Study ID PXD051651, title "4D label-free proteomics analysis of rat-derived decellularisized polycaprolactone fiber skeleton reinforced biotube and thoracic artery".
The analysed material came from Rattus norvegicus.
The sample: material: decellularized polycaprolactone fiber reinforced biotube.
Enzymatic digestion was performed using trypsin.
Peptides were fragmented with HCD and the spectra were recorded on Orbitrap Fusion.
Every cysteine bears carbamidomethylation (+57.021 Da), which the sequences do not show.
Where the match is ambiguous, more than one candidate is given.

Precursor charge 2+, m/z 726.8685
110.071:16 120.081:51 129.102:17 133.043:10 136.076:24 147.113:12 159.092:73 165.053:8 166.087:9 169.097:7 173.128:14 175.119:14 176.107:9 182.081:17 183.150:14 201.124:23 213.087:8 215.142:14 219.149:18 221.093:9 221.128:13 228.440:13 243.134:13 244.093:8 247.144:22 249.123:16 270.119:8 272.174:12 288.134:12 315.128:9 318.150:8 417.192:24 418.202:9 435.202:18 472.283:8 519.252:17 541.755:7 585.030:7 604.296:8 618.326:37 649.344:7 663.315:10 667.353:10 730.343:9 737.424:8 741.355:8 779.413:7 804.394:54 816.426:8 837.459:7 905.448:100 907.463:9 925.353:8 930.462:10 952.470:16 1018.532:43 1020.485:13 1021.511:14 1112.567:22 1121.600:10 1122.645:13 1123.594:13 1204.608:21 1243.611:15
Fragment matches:
y1 +R 175.12
y3 +NE 418.20
y4 +T 519.25
y5 +V 618.33
y6 +W 804.39
y7 +T 905.45
y8 +L 1018.53
y9 +W 1204.61
b2 +FT 249.12
b3 +W 435.20
b3-H2O 417.19
a2 221.13
internal VT-CO 173.13
internal VT 201.12
internal NE 244.09
internal TW 288.13
Imm-F 120.08
Imm-W 159.09
First choice: FTWLTWVTNER (confident)
Modified residues: none; Molecular formula: C69H97N17O18; Precursor mass error: +1.9 ppm; Intensity explained: 51%; Backbone bonds with an ion: 8 of 10; Residues the ladder does not order: F1-T2, N9-E10